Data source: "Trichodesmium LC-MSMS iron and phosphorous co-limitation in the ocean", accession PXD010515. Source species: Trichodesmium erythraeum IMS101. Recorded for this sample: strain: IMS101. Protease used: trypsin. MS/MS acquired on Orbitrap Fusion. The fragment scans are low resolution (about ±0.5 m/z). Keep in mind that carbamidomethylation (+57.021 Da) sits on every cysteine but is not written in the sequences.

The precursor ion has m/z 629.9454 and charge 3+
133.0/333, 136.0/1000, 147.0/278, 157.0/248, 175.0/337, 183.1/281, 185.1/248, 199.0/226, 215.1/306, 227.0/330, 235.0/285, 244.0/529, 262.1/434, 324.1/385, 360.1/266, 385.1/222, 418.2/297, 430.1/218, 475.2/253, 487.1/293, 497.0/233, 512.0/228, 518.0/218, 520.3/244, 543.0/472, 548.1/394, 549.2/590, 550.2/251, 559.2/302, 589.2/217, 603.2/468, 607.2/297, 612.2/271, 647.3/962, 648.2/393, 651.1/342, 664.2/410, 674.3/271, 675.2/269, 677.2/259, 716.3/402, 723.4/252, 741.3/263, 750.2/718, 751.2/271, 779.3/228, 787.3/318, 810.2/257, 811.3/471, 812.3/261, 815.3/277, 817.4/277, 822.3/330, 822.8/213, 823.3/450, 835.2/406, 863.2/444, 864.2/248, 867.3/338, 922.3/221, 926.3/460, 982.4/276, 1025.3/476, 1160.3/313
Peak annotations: nothing assigned
Ranking: unidentified